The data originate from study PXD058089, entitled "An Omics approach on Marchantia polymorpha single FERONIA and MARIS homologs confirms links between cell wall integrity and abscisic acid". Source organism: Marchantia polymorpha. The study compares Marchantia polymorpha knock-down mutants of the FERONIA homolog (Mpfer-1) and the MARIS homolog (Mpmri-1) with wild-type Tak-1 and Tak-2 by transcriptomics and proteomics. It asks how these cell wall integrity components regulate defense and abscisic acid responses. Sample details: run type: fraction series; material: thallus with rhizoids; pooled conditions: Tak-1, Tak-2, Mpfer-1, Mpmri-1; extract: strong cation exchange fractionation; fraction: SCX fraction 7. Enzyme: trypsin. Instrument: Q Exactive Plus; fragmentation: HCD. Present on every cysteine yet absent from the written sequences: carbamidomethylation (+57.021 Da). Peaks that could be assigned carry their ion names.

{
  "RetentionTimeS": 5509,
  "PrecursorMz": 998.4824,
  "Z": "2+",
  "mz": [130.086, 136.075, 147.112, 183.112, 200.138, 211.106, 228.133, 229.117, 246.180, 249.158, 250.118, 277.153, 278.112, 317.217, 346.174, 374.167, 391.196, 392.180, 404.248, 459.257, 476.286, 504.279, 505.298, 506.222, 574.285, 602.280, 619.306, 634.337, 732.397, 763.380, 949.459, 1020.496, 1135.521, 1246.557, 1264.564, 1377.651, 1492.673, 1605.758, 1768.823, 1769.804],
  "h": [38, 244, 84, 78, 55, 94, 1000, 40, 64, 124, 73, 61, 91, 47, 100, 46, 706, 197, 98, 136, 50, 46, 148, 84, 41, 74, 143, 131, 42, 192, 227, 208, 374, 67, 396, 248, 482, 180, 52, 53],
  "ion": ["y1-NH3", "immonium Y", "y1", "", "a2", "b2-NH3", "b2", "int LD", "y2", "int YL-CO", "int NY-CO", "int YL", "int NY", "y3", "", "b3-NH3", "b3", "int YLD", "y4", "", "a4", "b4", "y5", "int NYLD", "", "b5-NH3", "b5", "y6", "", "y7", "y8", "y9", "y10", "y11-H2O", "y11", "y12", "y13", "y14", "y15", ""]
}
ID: LNYLDLEDAWEETSAVK
Confidence: 99%
Mods: none; Molecular formula: C89H134N20O32; Calculated mass: 1994.9473 Da; Precursor error: +1.5 ppm; Matched intensity: 93%; Measured neutral mass: 1994.950 Da; Order taken from the database: L1-N2